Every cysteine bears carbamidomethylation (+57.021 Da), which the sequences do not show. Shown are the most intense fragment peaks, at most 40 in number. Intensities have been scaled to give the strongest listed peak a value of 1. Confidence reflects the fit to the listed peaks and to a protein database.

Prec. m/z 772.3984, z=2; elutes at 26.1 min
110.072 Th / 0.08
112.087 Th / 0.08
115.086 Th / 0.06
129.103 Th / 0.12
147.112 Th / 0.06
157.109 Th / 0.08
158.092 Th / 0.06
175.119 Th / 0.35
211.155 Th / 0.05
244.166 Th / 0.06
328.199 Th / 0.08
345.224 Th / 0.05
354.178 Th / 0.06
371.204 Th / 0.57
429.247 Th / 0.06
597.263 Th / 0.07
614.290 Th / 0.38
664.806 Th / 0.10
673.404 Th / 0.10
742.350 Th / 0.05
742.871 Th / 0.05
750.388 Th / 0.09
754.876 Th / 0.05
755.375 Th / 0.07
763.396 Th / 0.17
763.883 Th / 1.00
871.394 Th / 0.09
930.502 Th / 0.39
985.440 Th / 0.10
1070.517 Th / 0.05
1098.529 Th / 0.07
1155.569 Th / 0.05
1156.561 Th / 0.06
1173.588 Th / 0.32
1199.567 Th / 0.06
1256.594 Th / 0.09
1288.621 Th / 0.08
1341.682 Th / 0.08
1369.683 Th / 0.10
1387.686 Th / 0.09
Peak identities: [(175.119, "y1 +R"), (345.224, "y3 +GL"), (673.404, "y6 +NLT"), (930.502, "y8 +QE"), (1173.588, "y10 +QD"), (1288.621, "y11 +D"), (1387.686, "y12 +V"), (371.204, "b3 +RVD"), (614.290, "b5 +QD"), (742.350, "b6 +Q"), (871.394, "b7 +E"), (985.440, "b8 +N"), (1098.529, "b9 +L"), (1199.567, "b10 +T"), (1256.594, "b11 +G"), (1369.683, "b12 +L"), (157.109, "y1-H2O"), (158.092, "y1-NH3"), (328.199, "y3-NH3"), (429.247, "y4-NH3"), (1155.569, "y10-H2O"), (1156.561, "y10-NH3"), (354.178, "b3-NH3"), (597.263, "b5-NH3"), (1341.682, "a12"), (763.396, "prec-H2O(2+)"), (763.883, "prec-NH3(2+)"), (112.087, "imm(R-NH3)")]
Plausible peptides:
* RVDQDQENLTGLR (prob. 99%)
Mass error: +4.7 ppm
Bonds covered: 11 of 12
Residues whose order the peaks leave open: Q4-D5

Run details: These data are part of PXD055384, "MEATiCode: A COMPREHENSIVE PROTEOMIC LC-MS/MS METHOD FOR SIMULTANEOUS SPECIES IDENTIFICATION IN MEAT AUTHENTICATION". Sample details: extract: ammonium bicarbonate protein extract, tryptic digest. Peptides were produced with trypsin as the protease. Instrument: Q Exactive (fragmentation by HCD).